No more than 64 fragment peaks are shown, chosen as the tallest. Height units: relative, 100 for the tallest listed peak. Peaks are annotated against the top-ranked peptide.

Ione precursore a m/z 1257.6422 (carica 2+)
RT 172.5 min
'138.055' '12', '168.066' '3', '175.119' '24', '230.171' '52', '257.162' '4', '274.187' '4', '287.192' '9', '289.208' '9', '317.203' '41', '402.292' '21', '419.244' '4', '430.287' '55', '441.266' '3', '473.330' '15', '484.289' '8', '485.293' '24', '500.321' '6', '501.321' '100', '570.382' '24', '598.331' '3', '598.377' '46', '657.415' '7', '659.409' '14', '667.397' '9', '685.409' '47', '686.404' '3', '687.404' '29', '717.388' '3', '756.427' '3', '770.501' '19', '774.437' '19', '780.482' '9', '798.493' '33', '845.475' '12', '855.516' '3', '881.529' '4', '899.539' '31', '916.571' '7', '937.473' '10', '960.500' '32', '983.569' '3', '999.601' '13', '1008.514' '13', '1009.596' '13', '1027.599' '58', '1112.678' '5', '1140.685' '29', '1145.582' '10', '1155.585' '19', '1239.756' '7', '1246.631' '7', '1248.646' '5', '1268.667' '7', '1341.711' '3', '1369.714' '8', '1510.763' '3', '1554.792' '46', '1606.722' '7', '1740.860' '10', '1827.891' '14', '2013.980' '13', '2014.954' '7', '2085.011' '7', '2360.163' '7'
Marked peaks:
mz,ion
175.119,y1 +R
274.187,y2 +V
717.388,y6
937.473,y8 +GY
1008.514,y9 +A
1155.585,y10 +F
1268.667,y11 +L
1369.714,y12 +T
1554.792,y14 +GQ
1740.860,y16 +AD
1827.891,y17 +S
2085.011,y19 +AW
317.203,b1 +(+229.16)-S
430.287,b2 +L
501.321,b3 +A
687.404,b4 +W
774.437,b5 +S
845.475,b6 +A
960.500,b7 +D
1145.582,b9 +GQ
1246.631,b10 +T
2013.980,b17
257.162,y2-NH3
484.289,y4-NH3
598.331,y5-H2O
756.427,b5-H2O
1341.711,b11-H2O
289.208,a1
402.292,a2
473.330,a3
659.409,a4
1248.646,precursor-H2O++
230.171,whole tag
Interpretation: (+229.16)-SLAWSADGQTLFAGYTDNLVR - 99%
Modifications: a TMT 6/10/11-plex tag on the N-terminus | Chemical formula: C110[13C]4H173N28[15N]O35 | Theoretical neutral mass: 2513.2753 Da | Precursor mass error: -2.2 ppm | Bond coverage: 16 of 20 | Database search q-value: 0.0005 | From protein: Small ribosomal subunit protein RACK1 (RACK1, P63244) | Neutral mass: 2513.270 Da | Specificity: one end was not made by the enzyme

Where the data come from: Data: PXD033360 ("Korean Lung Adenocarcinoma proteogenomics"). The material is from Homo sapiens. Sample details: material: lung tissue; clinical group: never-smoker lung adenocarcinoma without EGFR or ALK alteration; extract: tryptic peptides, high-pH reversed-phase fraction, global proteome; fraction: 8. The peptides come from proteins digested with trypsin. The mass spectrometer used was Q Exactive, with HCD as the fragmentation method.